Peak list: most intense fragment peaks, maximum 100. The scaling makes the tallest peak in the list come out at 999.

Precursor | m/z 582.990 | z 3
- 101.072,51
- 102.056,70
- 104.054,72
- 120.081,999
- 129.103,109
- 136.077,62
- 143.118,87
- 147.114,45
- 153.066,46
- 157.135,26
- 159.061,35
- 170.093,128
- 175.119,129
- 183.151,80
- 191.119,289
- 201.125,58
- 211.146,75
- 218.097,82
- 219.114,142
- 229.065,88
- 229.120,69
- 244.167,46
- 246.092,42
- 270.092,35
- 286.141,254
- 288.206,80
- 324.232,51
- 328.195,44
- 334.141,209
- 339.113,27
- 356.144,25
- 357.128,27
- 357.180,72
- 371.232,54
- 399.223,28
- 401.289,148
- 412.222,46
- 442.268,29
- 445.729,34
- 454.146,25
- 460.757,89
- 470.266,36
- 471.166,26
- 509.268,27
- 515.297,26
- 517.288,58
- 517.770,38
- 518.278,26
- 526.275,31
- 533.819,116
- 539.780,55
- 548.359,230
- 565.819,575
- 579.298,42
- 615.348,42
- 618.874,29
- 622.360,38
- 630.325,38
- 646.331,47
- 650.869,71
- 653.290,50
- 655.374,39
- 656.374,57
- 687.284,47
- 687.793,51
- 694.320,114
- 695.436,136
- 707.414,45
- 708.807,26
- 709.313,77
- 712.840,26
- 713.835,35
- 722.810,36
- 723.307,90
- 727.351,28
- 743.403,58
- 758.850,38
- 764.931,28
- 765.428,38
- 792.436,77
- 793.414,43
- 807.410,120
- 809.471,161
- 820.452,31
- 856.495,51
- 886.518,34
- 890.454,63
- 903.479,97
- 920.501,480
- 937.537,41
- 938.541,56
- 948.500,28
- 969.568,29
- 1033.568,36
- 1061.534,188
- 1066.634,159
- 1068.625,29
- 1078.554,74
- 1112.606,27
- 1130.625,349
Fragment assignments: 147.114 (y1), 579.298 (y4), 694.320 (y5), 807.410 (y6), 920.501 (y7), 460.757 (y7(2+)), 1033.568 (y8), 517.288 (y8(2+)), 1130.625 (y9), 565.819 (y9(2+)), 622.360 (y10(2+)), 650.869 (y11(2+)), 707.414 (y12(2+)), 764.931 (y13(2+)), 219.114 (b2), 334.141 (b3), 129.103 (y1-H2O), 515.297 (y4-CH4SO), 630.325 (y5-CH4SO), 856.495 (y7-CH4SO), 903.479 (y7-NH3), 1066.634 (y9-CH4SO), 1112.606 (y9-H2O), 533.819 (y9-CH4SO(2+)), 618.874 (y11-CH4SO(2+)), 809.471 (b8-H2O), 191.119 (a2), 183.151 (internal-IP-CO), 201.125 (internal-DL-CO), 211.146 (internal-IP), 229.120 (internal-DL), 286.141 (internal-DLG), 324.232 (internal-IPL), 357.180 (internal-ADLG), 399.223 (internal-DLGI), 102.056 (Imm-E), 104.054 (Imm-M), 120.081 (Imm-F), 765.428 (y13(2+) M+1)
Rank 1: FADLGIPLLIDEM[+15.9949]RK
Assignment confidence: confident, 99%
Mods: oxidation on M13 | Calculated monoisotopic mass: 1745.9386 Da | Share of listed intensity explained: 61% | Backbone bonds with an ion: 11 of 14 | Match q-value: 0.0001 | From protein: Probable chemoreceptor glutamine deamidase CheD (cheD, A0A1M6FV54) | Protein positions: 72-86 | Precursor neutral mass: 1745.948 Da

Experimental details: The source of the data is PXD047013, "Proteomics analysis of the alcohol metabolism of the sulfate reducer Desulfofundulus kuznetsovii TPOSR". This one is from Desulfofundulus sp. TPOSR. Conditions of this sample: strain: TPOSR (DSM 110707); genome: GCF_011393055.1; material: cells; treatment: lactate (20 mM) as electron donor; time: mid-exponential phase. Proteins were cut into peptides with trypsin. Instrument: Orbitrap Exploris 480 (fragmentation by HCD).